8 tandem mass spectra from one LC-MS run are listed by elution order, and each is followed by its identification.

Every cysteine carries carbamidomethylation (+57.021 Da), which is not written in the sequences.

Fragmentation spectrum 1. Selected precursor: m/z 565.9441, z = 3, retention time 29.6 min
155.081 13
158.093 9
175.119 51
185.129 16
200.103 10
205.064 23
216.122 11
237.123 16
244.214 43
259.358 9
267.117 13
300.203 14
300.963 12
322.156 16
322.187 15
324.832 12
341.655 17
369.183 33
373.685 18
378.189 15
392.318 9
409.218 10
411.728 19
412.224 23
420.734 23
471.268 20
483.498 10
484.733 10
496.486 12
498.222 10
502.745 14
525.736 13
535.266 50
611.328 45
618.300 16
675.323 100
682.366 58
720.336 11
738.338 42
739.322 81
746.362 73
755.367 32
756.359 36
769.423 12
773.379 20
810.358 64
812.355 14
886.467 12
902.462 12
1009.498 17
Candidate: QATKDAGTIAGM[Oxidation]NVM[Oxidation]R
Conf.: almost certain
Mods: oxidation on M12 and oxidation on M15
Monoisotopic mass: 1694.8080 Da
Observed mass: 1694.810 Da
Matched peaks: 158.093 is y1-NH3 | 175.119 is y1 | 200.103 is b2 | 322.156 is y2 | 341.655 is y5++ | 378.189 is b8-H2O++ | 412.224 is b4-NH3 | 471.268 is y4-CH4SO | 535.266 is y4 | 618.300 is y5-CH4SO | 675.323 is y6-CH4SO | 739.322 is y6 | 746.362 is y7-CH4SO | 755.367 is b8-H2O | 756.359 is b8-NH3 | 773.379 is b8 | 810.358 is y7 | 886.467 is b9

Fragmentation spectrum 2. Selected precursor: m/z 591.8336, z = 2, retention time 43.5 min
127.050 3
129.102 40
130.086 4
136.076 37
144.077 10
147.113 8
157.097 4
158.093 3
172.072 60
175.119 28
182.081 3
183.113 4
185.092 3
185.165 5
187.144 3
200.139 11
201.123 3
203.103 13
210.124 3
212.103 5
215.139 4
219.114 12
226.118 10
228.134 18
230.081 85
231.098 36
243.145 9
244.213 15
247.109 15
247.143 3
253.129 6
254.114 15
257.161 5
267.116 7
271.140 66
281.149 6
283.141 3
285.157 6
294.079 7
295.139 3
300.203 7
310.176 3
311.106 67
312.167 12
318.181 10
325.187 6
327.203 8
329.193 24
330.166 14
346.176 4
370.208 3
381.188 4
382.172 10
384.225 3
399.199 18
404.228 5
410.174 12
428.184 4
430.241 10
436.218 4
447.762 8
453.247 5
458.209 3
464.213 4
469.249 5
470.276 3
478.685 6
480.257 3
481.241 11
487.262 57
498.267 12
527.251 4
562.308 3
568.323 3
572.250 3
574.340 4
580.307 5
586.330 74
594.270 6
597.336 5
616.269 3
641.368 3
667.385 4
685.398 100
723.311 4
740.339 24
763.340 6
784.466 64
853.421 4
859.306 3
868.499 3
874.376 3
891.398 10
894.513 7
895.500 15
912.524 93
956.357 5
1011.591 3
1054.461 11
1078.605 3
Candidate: NGVQVVVGTPGR
Conf.: almost certain
Mods: none
Monoisotopic mass: 1181.6517 Da
Observed mass: 1181.653 Da
Matched peaks: 129.102 is int. GV-CO | 144.077 is a2 | 157.097 is int. GV | 158.093 is y1-NH3 | 172.072 is b2 | 175.119 is y1 | 200.139 is int. VQ-CO | 228.134 is int. VQ | 243.145 is a3 | 253.129 is b3-H2O | 254.114 is b3-NH3 | 271.140 is b3 | 285.157 is y6-NH3++ | 312.167 is y3-NH3 | 327.203 is int. VQV | 329.193 is y3 | 381.188 is b4-H2O | 382.172 is b4-NH3 | 384.225 is y8-NH3++ | 399.199 is b4 | 430.241 is y4 | 447.762 is y9-H2O++ | 469.249 is y5-H2O | 480.257 is b5-H2O | 481.241 is b5-NH3 | 487.262 is y5 | 498.267 is b5 | 568.323 is y6-H2O | 580.307 is b6-NH3 | 586.330 is y6 | 597.336 is b6 | 667.385 is y7-H2O | 685.398 is y7 | 784.466 is y8 | 894.513 is y9-H2O | 895.500 is y9-NH3 | 912.524 is y9 | 1011.591 is y10

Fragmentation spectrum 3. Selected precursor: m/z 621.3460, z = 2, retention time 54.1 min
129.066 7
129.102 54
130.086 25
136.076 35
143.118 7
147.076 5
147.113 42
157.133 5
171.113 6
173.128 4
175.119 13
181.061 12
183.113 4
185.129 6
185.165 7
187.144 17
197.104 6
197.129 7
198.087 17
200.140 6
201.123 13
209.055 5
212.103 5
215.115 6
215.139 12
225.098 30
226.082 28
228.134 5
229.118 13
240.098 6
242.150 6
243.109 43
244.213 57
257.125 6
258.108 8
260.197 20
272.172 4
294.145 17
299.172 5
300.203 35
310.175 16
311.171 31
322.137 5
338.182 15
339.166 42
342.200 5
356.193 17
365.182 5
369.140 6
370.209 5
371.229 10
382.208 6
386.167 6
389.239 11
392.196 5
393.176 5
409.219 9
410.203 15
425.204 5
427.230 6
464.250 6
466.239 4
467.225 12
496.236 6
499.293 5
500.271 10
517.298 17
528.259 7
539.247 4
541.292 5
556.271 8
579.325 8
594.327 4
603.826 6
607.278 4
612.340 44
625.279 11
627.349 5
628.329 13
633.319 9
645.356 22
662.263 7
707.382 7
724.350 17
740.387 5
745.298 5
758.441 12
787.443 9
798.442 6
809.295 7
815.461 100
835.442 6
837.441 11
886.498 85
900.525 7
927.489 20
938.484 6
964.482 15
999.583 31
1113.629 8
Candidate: QNLAGLQQELK
Conf.: almost certain
Mods: none
Monoisotopic mass: 1240.6776 Da
Observed mass: 1240.677 Da
Matched peaks: 129.066 is int. AG | 129.102 is y1-H2O | 130.086 is y1-NH3 | 143.118 is int. GL-CO | 147.113 is y1 | 157.133 is int. LA-CO | 171.113 is int. GL | 185.129 is int. LA | 200.140 is int. NL-CO | 215.115 is a2 | 225.098 is b2-H2O | 226.082 is b2-NH3 | 228.134 is int. NL | 240.098 is int. QE-H2O | 242.150 is int. LQ | 243.109 is b2 | 257.125 is int. QQ | 258.108 is int. QE | 260.197 is y2 | 299.172 is int. NLA | 338.182 is b3-H2O | 339.166 is b3-NH3 | 356.193 is b3 | 370.209 is int. LQQ | 371.229 is y3-H2O | 386.167 is int. QQE | 389.239 is y3 | 409.219 is b4-H2O | 410.203 is b4-NH3 | 427.230 is b4 | 466.239 is b5-H2O | 467.225 is b5-NH3 | 500.271 is y4-NH3 | 517.298 is y4 | 579.325 is b6-H2O | 612.340 is prec-H2O++ | 627.349 is y5-H2O | 628.329 is y5-NH3 | 645.356 is y5 | 707.382 is b7-H2O | 758.441 is y6 | 798.442 is y7-NH3 | 815.461 is y7 | 835.442 is b8-H2O | 886.498 is y8 | 964.482 is b9-H2O | 999.583 is y9 | 1113.629 is y10
Looks chimeric with: SSKDEDM[Oxidation]LTLVEADYK, 3+, precursor 620.62. Ions: 310.175 is y2 | 425.204 is y3 | 496.236 is y4 | 625.279 is y5 | 662.263 is b6 | 724.350 is y6 | 809.295 is b7 | 837.441 is y7 | 938.484 is y8

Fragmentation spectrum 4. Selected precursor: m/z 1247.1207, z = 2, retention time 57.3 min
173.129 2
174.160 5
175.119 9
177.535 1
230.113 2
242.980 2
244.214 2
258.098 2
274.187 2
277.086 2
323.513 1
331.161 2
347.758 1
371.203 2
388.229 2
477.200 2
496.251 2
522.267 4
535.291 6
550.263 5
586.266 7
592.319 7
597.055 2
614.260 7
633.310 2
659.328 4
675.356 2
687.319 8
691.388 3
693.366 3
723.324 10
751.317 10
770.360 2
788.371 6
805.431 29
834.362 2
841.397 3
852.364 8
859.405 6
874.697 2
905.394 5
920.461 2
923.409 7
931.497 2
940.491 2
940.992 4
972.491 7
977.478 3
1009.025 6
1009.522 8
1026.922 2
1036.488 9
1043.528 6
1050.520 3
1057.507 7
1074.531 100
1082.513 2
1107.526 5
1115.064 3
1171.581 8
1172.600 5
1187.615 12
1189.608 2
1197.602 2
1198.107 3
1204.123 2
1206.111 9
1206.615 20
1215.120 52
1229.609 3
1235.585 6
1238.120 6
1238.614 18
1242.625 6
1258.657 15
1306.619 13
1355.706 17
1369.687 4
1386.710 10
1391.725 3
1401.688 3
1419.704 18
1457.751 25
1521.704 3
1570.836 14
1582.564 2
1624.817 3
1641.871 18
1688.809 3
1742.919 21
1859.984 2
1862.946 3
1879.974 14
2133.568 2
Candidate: SIEM[Oxidation]HHTALAQAIPGDNVGFNVR
Conf.: almost certain
Mods: oxidation on M4
Monoisotopic mass: 2492.2230 Da
Observed mass: 2492.227 Da
Matched peaks: 173.129 is a2 | 175.119 is y1 | 274.187 is y2 | 277.086 is int. EM[Oxidation] | 371.203 is y3-NH3 | 388.229 is y3 | 477.200 is b4 | 550.263 is b5-CH4SO | 586.266 is a5 | 592.319 is y5 | 614.260 is b5 | 687.319 is b6-CH4SO | 691.388 is y6 | 723.324 is a6 | 751.317 is b6 | 788.371 is b7-CH4SO | 805.431 is y7 | 834.362 is b7-H2O | 852.364 is b7 | 859.405 is b8-CH4SO | 905.394 is b8-H2O | 920.461 is y8 | 923.409 is b8 | 940.491 is y18++ | 940.992 is y18++ isotope | 972.491 is b9-CH4SO | 977.478 is y9 | 1009.025 is y19++ | 1009.522 is y19++ isotope | 1036.488 is b9 | 1043.528 is b10-CH4SO | 1057.507 is y10-NH3 | 1074.531 is y10 | 1107.526 is b10 | 1171.581 is b11-CH4SO | 1187.615 is y11 | 1215.120 is prec-CH4SO++ | 1235.585 is b11 | 1238.120 is prec-H2O++ | 1238.614 is prec-NH3++ | 1242.625 is b12-CH4SO | 1258.657 is y12 | 1306.619 is b12 | 1355.706 is b13-CH4SO | 1369.687 is y13-NH3 | 1386.710 is y13 | 1401.688 is b13-H2O | 1419.704 is b13 | 1457.751 is y14 | 1570.836 is y15 | 1641.871 is y16 | 1688.809 is b16 | 1742.919 is y17 | 1862.946 is y18-NH3 | 1879.974 is y18

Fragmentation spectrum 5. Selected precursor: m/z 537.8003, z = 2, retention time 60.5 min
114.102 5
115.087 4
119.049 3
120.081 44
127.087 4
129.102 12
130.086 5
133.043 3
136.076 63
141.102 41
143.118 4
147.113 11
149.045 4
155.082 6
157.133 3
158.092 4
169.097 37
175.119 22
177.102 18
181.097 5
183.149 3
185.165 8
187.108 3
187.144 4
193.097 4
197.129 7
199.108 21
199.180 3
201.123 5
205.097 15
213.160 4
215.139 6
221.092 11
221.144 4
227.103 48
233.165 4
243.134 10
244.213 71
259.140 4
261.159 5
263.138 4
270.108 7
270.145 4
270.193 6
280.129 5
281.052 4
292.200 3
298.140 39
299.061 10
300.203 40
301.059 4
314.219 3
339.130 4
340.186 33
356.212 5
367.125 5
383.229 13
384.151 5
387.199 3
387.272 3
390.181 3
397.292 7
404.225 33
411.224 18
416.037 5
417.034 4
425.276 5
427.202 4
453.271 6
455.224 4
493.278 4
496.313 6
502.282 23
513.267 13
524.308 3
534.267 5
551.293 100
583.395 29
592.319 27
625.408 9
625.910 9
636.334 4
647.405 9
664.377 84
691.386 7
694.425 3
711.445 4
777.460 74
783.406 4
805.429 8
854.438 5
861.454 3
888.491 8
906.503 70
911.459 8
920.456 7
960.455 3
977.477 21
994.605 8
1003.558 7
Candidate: APELIFGATR
Conf.: almost certain
Mods: none
Monoisotopic mass: 1073.5869 Da
Observed mass: 1073.586 Da
Matched peaks: 120.081 is imm(F) | 141.102 is a2 | 158.092 is y1-NH3 | 169.097 is b2 | 175.119 is y1 | 177.102 is int. FG-CO | 199.108 is int. PE-CO | 205.097 is int. FG | 215.139 is int. EL-CO | 227.103 is int. PE | 233.165 is int. IF-CO | 243.134 is int. EL | 259.140 is y2-NH3 | 261.159 is int. IF | 270.145 is a3 | 280.129 is b3-H2O | 298.140 is b3 | 340.186 is int. PEL | 383.229 is a4 | 387.199 is y4-NH3 | 404.225 is y4 | 411.224 is b4 | 453.271 is int. PELI | 493.278 is y9-H2O++ | 496.313 is a5 | 502.282 is y9++ | 524.308 is b5 | 534.267 is y5-NH3 | 551.293 is y5 | 664.377 is y6 | 777.460 is y7 | 888.491 is y8-H2O | 906.503 is y8 | 1003.558 is y9

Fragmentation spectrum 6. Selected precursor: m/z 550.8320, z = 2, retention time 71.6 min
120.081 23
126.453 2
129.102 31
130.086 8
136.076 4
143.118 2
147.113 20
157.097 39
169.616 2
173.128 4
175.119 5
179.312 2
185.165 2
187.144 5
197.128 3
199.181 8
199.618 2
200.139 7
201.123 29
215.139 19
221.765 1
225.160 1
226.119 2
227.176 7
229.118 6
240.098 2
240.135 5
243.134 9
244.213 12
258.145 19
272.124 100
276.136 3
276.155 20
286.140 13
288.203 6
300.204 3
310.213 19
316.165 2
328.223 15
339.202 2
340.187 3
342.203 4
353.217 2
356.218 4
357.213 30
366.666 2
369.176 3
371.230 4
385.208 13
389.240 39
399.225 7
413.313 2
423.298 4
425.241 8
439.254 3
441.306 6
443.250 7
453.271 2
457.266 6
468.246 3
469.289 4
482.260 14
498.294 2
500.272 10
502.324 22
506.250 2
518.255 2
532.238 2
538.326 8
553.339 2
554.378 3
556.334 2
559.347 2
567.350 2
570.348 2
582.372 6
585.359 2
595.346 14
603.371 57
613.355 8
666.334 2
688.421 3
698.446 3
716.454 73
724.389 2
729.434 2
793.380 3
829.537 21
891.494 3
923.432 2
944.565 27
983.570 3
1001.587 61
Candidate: VGDIITILEK
Conf.: almost certain
Mods: none
Monoisotopic mass: 1099.6489 Da
Observed mass: 1099.649 Da
Matched peaks: 129.102 is a2 | 130.086 is y1-NH3 | 147.113 is y1 | 157.097 is b2 | 187.144 is int. IT-CO | 197.128 is int. IT-H2O | 199.181 is int. II-CO | 201.123 is int. DI-CO | 215.139 is int. IT | 227.176 is int. II | 229.118 is int. DI | 243.134 is int. LE | 258.145 is y2-H2O | 272.124 is b3 | 276.155 is y2 | 286.140 is int. GDI | 310.213 is int. IIT-H2O | 328.223 is int. IIT | 342.203 is int. DII | 356.218 is int. ILE | 357.213 is a4 | 371.230 is y3-H2O | 385.208 is b4 | 389.240 is y3 | 399.225 is int. GDII | 441.306 is int. IITI | 443.250 is int. DIIT | 457.266 is int. TILE | 498.294 is b5 | 502.324 is y4 | 585.359 is y5-H2O | 603.371 is y5 | 698.446 is y6-H2O | 716.454 is y6 | 829.537 is y7 | 944.565 is y8 | 983.570 is y9-H2O | 1001.587 is y9

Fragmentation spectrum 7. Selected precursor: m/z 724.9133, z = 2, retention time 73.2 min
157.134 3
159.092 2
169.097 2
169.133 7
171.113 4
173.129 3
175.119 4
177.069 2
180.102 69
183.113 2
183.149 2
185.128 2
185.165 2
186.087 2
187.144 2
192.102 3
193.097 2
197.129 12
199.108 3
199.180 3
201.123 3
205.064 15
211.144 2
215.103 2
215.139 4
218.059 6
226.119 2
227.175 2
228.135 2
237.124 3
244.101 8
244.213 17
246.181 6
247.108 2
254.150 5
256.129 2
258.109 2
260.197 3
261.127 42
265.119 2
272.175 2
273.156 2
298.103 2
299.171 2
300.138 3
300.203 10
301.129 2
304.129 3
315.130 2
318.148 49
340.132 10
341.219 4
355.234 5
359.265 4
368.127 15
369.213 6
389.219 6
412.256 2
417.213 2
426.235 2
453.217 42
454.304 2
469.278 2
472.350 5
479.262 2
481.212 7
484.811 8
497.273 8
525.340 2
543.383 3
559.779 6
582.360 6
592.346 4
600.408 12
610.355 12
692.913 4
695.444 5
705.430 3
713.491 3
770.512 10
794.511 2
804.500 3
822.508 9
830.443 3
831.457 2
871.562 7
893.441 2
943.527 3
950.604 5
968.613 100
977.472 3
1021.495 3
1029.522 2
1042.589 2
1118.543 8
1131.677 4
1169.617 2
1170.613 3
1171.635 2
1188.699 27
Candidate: IM[Oxidation]GYPTGIGALLVK
Conf.: almost certain
Mods: oxidation on M2
Monoisotopic mass: 1447.8109 Da
Observed mass: 1447.812 Da
Matched peaks: 157.134 is int. AL-CO | 171.113 is int. GI | 177.069 is int. M[Oxidation]G-CO | 185.128 is int. AL | 197.129 is b2-CH4SO | 199.108 is int. PT | 199.180 is int. LL-CO | 205.064 is int. M[Oxidation]G | 227.175 is int. LL | 228.135 is int. GIG | 246.181 is y2 | 254.150 is b3-CH4SO | 256.129 is int. PTG | 261.127 is b2 | 299.171 is int. GIGA | 300.138 is b3-H2O | 318.148 is b3 | 355.234 is int. IGAL | 359.265 is y3 | 368.127 is int. M[Oxidation]GY | 369.213 is int. PTGI | 417.213 is b4-CH4SO | 426.235 is int. PTGIG | 453.217 is a4 | 472.350 is y4 | 481.212 is b4 | 484.811 is y10++ | 497.273 is int. PTGIGA | 543.383 is y5 | 600.408 is y6 | 692.913 is prec-CH4SO++ | 713.491 is y7 | 770.512 is y8 | 871.562 is y9 | 950.604 is y10-H2O | 968.613 is y10 | 977.472 is b10 | 1131.677 is y11 | 1188.699 is y12

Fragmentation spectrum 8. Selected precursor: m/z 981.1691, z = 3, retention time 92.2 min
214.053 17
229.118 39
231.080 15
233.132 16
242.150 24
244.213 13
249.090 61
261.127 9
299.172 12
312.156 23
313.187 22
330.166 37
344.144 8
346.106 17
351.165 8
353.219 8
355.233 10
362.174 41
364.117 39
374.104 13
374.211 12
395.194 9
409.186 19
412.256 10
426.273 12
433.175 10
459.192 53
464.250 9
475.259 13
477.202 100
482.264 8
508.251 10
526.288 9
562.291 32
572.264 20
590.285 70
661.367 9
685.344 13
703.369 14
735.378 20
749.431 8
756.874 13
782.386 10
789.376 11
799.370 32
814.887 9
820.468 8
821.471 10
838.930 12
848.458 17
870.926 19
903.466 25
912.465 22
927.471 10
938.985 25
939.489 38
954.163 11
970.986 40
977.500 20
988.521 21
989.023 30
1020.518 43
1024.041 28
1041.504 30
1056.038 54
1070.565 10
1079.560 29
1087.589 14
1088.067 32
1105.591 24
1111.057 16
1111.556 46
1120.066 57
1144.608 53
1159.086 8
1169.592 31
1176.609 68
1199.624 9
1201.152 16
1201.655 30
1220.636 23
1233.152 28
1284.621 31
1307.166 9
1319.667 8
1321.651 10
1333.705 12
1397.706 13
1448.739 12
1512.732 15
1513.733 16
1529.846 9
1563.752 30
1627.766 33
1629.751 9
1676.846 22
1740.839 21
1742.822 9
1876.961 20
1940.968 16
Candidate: IDTM[Oxidation]IIQAVSLLDDLDKEINIYSM[Oxidation]R
Conf.: almost certain
Mods: oxidation on M4 and oxidation on M24
Monoisotopic mass: 2940.4824 Da
Observed mass: 2940.485 Da
Matched peaks: 229.118 is b2 | 231.080 is int. TM[Oxidation]-H2O | 233.132 is int. M[Oxidation]I-CO | 242.150 is int. IQ | 249.090 is int. TM[Oxidation] | 261.127 is int. M[Oxidation]I | 299.172 is int. QAV | 312.156 is b3-H2O | 313.187 is int. IQA | 330.166 is b3 | 344.144 is int. LDD | 346.106 is int. DTM[Oxidation]-H2O | 355.233 is int. IIQ | 362.174 is int. TM[Oxidation]I | 364.117 is int. DTM[Oxidation] | 374.211 is int. M[Oxidation]II | 409.186 is y3 | 412.256 is int. IQAV | 426.273 is int. IIQA | 459.192 is b4-H2O | 475.259 is int. TM[Oxidation]II | 477.202 is b4 | 508.251 is y4-CH4SO | 526.288 is b5-CH4SO | 562.291 is a5 | 590.285 is b5 | 703.369 is b6 | 735.378 is y6-CH4SO | 756.874 is y12++ | 799.370 is y6 | 838.930 is y14-CH4SO++ | 848.458 is y7-CH4SO | 870.926 is y14++ | 912.465 is y7 | 927.471 is y15++ | 938.985 is y16-CH4SO++ | 939.489 is y16-CH4SO++ isotope | 970.986 is y16++ | 977.500 is y8-CH4SO | 988.521 is y17-CH4SO++ | 989.023 is y17-CH4SO++ isotope | 1020.518 is y17++ | 1024.041 is y18-CH4SO++ | 1041.504 is y8 | 1056.038 is y18++ | 1088.067 is y19-CH4SO++ | 1111.057 is y19-H2O++ | 1111.556 is y19-NH3++ | 1120.066 is y19++ | 1144.608 is y20-CH4SO++ | 1169.592 is y9 | 1176.609 is y20++ | 1201.152 is y21-CH4SO++ | 1201.655 is b11 | 1233.152 is y21++ | 1284.621 is y10 | 1333.705 is y11-CH4SO | 1397.706 is y11 | 1448.739 is y12-CH4SO | 1512.732 is y12 | 1513.733 is y12 isotope | 1627.766 is y13 | 1676.846 is y14-CH4SO | 1740.839 is y14 | 1876.961 is y16-CH4SO | 1940.968 is y16

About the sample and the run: The sample analysed here came from Entamoeba histolytica HM-1:IMSS. Recorded for this sample: strain: HM-1:IMSS; material: trophozoites; genotype: empty vector (pEhEx-HA mock); treatment: DSP crosslinking; medium: BIS medium; extract: anti-HA co-immunoprecipitation eluate. Protease used: trypsin. The mass spectrometer used for acquisition was Orbitrap Fusion Lumos.